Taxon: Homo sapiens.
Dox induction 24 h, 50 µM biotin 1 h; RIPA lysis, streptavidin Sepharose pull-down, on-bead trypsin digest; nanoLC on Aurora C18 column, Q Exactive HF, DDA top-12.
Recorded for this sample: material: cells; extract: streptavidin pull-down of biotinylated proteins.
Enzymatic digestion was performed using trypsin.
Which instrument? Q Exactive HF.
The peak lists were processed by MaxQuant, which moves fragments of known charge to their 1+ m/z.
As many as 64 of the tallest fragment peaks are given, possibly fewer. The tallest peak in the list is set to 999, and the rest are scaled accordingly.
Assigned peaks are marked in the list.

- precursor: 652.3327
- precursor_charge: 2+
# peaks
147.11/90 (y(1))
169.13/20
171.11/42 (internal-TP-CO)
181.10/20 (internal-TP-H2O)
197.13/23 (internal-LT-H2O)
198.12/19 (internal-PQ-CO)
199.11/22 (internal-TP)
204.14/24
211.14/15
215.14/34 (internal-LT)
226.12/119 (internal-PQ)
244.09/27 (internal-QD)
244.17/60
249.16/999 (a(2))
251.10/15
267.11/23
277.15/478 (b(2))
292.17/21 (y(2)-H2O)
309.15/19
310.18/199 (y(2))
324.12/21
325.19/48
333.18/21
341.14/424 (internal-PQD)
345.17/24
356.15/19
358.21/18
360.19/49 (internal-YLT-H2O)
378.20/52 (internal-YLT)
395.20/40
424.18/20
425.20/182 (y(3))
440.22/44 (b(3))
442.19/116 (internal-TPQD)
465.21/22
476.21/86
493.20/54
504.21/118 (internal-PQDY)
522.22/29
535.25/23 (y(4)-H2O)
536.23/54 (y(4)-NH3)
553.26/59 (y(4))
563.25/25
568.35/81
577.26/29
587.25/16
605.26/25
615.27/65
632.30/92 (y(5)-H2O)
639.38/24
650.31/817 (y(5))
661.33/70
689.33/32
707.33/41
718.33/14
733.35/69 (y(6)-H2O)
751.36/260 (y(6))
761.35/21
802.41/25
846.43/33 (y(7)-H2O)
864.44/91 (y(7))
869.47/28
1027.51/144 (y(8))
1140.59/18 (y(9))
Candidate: YLYLTPQDYK [near certain, 99%]
Modified residues: none
Molecular formula: C63H90N12O18
Theoretical neutral mass: 1302.6496 Da
Precursor mass error: +1.0 ppm
Intensity explained: 81%
Backbone bonds with an ion: 9 of 9
Source protein: Acetyl-CoA carboxylase 1 (ACACA, Q13085)
Order taken from the database: none